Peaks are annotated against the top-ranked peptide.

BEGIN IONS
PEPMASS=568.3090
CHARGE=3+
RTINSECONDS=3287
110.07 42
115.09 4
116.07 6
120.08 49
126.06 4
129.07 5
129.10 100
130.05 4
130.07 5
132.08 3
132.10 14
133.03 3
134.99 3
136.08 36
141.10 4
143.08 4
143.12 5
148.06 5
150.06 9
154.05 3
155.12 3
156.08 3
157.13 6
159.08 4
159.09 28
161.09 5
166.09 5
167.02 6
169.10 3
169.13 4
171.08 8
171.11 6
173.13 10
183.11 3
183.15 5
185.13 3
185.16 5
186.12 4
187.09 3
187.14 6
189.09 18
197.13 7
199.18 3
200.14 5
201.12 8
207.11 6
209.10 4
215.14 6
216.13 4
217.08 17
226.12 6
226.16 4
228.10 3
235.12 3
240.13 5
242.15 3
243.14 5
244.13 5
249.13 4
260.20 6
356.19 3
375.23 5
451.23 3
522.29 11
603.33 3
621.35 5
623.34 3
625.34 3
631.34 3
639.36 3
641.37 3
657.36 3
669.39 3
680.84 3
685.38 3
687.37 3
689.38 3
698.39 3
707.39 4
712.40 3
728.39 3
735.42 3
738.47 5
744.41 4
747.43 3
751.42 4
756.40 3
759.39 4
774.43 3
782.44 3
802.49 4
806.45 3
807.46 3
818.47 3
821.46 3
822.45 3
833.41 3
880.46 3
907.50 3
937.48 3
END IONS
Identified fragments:
y1: 132.10
y3: 356.19
y7: 782.44
b2: 209.10
b4: 451.23
b4(2+): 226.12
y2-18: 201.12
imm. H: 110.07
Call: HALEKNEVDLVVHSL
Est. probability: 0.80

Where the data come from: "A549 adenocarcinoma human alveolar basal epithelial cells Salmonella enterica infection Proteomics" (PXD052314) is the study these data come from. Organisms in this study: Escherichia coli and Homo sapiens. Experimental condition: strain: A549; material: cells. Measurement was carried out with no protease digestion. Recorded with HCD fragmentation (instrument: Orbitrap Exploris 480).